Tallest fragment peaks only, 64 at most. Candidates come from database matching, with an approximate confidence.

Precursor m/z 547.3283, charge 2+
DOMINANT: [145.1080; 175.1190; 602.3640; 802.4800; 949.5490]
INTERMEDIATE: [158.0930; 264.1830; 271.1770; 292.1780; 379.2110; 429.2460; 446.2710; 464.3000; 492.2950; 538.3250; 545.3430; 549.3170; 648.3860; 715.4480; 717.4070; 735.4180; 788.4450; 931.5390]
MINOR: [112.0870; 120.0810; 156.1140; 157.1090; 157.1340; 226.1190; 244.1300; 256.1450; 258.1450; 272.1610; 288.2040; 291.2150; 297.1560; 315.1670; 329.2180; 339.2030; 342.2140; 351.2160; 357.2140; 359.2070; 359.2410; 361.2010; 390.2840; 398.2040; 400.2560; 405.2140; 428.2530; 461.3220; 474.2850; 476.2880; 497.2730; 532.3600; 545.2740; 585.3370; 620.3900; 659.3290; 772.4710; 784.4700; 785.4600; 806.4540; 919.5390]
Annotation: 175.1190 [y1], 288.2040 [y2], 359.2410 [y3], 446.2710 [y4], 545.3430 [y5], 602.3640 [y6], 715.4480 [y7], 802.4800 [y8], 292.1780 [b1], 379.2110 [b2], 492.2950 [b3], 549.3170 [b4], 648.3860 [b5], 735.4180 [b6], 806.4540 [b7], 919.5390 [b8], 157.1090 [y1-H2O], 158.0930 [y1-NH3], 271.1770 [y2-NH3], 342.2140 [y3-NH3], 429.2460 [y4-NH3], 585.3370 [y6-NH3], 784.4700 [y8-H2O], 785.4600 [y8-NH3], 361.2010 [b2-H2O], 474.2850 [b3-H2O], 717.4070 [b6-H2O], 788.4450 [b7-H2O], 264.1830 [a1], 351.2160 [a2], 464.3000 [a3], 620.3900 [a5], 538.3250 [precursor-H2O²⁺], 226.1190 [int(GVS-H2O)], 244.1300 [int(GVS)], 258.1450 [int(SLG)], 272.1610 [int(SAL)], 315.1670 [int(GVSA)], 357.2140 [int(SLGV)], 112.0870 [imm R-NH3], 120.0810 [imm F], 145.1080 [whole tag]
Leading candidate: [iTRAQ4plex]-FSLGVSALR
Confidence: 0.99
Alternatives: nothing close
PTMs: an iTRAQ 4-plex tag on the N-terminus | Theoretical neutral mass: 1092.6413 Da | Mass error: +0.7 ppm | Matched intensity: 71% | Precursor neutral mass: 1092.642 Da | Stretches of unproven order: none

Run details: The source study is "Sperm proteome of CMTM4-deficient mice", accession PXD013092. The sample was obtained from Mus musculus. Protein digestion was performed with trypsin. Tandem mass spectra were obtained on Q Exactive.